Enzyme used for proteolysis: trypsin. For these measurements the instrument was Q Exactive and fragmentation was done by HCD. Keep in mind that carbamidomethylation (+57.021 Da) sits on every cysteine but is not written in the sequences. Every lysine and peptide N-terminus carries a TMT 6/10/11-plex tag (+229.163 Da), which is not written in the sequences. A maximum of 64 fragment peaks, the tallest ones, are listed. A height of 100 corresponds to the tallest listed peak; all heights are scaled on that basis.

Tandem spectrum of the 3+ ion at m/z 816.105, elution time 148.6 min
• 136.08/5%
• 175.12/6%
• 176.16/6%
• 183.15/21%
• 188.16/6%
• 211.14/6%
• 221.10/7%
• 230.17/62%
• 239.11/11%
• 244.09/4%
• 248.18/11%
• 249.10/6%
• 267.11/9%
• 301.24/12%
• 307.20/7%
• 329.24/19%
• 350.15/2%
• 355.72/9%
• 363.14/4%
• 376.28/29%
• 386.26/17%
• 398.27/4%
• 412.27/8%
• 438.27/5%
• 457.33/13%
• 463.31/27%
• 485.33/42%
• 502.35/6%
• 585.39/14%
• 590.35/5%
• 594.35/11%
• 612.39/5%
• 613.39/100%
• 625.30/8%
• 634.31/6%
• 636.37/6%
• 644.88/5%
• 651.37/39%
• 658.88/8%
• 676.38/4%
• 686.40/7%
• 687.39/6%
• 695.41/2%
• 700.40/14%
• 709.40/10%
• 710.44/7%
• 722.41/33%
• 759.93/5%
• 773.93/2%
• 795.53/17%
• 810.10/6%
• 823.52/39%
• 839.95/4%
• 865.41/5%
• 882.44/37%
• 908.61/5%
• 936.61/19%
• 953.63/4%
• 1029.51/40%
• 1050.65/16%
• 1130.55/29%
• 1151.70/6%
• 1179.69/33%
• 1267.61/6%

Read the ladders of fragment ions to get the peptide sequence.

The uncharged mass of the precursor at m/z 816.105 (3+) is 2445.293 Da.

y ions in order from the C-terminus, measured from water plus a proton (19.018):
y1 376.28: +357.26 = K(+229.16)
y2 463.31: +87.03 = S
y3 594.35: +131.04 = M
y4 651.37: +57.02 = G
y5 722.41: +71.04 = A
y6 882.44: +160.03 = C(+57.02)
y7 1029.51: +147.07 = F
y8 1130.55: +101.04 = T
y9 1267.61: +137.06 = H
Gap between the last y ion and the whole peptide (MH+): 1178.69 = a gap, not read here

b fragments, read from the N-terminus, starting with one proton (1.007):
b1 329.24: +328.23 = V with the terminal +229.16
b2 386.26: +57.02 = G
b3 485.33: +99.07 = V
b4 613.39: +128.06 = Q
b5 710.44: +97.05 = P
b6 823.52: +113.08 = L/I
b7 936.61: +113.09 = L/I
b8 1050.65: +114.04 = N
b9 1179.69: +129.04 = E

Record: peptide VGVQPILNEHTFCAGMSK, matched; mass 2445.291 Da, calculated. Note that the steps do not separate L from I.

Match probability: 99%
What each peak is: 376.28 [y1]; 463.31 [y2]; 594.35 [y3]; 651.37 [y4]; 722.41 [y5]; 882.44 [y6]; 1029.51 [y7]; 1130.55 [y8]; 1267.61 [y9]; 634.31 [y9^2+]; 329.24 [b1]; 386.26 [b2]; 485.33 [b3]; 613.39 [b4]; 710.44 [b5]; 823.52 [b6]; 936.61 [b7]; 1050.65 [b8]; 1179.69 [b9]; 658.88 [b10^2+]; 709.40 [b11^2+]; 865.41 [y6-NH3]; 625.30 [y9-H2O^2+]; 700.40 [b11-H2O^2+]; 773.93 [b12-H2O^2+]; 301.24 [a1]; 457.33 [a3]; 585.39 [a4]; 795.53 [a6]; 908.61 [a7]; 1151.70 [a9]; 810.10 [precursor-H2O^3+]; 183.15 [internal-PI-CO]; 211.14 [internal-PI]; 221.10 [internal-HT-H2O]; 239.11 [internal-HT]; 244.09 [internal-NE]; 249.10 [internal-EH-H2O]; 267.11 [internal-EH]; 438.27 [internal-VQPI]; 230.17 [whole tag]